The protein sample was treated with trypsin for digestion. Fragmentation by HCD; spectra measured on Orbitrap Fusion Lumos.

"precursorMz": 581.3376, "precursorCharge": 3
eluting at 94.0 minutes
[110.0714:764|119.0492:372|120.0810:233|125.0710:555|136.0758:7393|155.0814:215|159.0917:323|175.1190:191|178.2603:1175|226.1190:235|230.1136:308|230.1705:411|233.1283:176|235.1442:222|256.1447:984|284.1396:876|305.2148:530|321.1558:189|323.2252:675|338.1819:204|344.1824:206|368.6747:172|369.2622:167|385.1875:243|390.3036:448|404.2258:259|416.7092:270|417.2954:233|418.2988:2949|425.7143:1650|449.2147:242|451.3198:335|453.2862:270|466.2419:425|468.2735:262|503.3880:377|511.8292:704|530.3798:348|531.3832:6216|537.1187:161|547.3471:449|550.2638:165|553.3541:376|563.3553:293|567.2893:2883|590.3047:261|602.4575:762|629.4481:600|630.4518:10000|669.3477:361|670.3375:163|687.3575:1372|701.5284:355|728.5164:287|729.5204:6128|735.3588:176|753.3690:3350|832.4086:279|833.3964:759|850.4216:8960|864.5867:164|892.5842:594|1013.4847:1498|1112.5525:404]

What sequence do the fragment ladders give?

For precursor m/z 581.3376 and charge 3+: neutral mass 1740.991 Da.

Start at 19.018 (water plus a proton) and follow the y series from the C-terminus:
y2 338.1819: +319.1641 = tentatively R + Y, order unknown
y3 466.2419: +128.0600 = Q
y4 567.2893: +101.0474 = T
y5 753.3690: +186.0797 = W
y6 850.4216: +97.0526 = P
y7 1013.4847: +163.0631 = Y
y8 1112.5525: +99.0678 = V
Step from the last y ion to MH+: 629.45 = a gap that this step does not resolve

b ladder from the N-terminus, baseline proton = 1.007:
b1 418.2988: +417.2915 = L/I with the terminal +304.21
b2 531.3832: +113.0844 = L/I
b3 630.4518: +99.0686 = V
b4 729.5204: +99.0686 = V
b5 892.5842: +163.0638 = Y

These singly charged ions give only part of the sequence: (tmtpro)-LLVVYPWTQ[319.1641]. Mass does not tell L from I, so L stands for either.

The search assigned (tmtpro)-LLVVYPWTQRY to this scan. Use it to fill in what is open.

Gap 319.1641 -> RY (319.164)
Calculated mass 1740.989 Da; observed 1740.991 Da.

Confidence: 99%
Ion assignments: 136.0758 Y immonium | 159.0917 W immonium | 230.1136 internal-TQ | 256.1447 internal-PW-CO | 284.1396 internal-PW | 305.2148 whole tag | 321.1558 y2-NH3 | 338.1819 y2 | 368.6747 y5-NH3++ | 385.1875 internal-PWT | 390.3036 a1 | 416.7092 y6-H2O++ | 418.2988 b1 | 425.7143 y6++ | 449.2147 y3-NH3 | 466.2419 y3 | 503.3880 a2 | 531.3832 b2 | 550.2638 y4-NH3 | 567.2893 y4 | 602.4575 a3 | 630.4518 b3 | 669.3477 internal-PWTQR | 701.5284 a4 | 729.5204 b4 | 735.3588 y5-H2O | 753.3690 y5 | 832.4086 y6-H2O | 833.3964 y6-NH3 | 850.4216 y6 | 864.5867 a5 | 892.5842 b5 | 1013.4847 y7 | 1112.5525 y8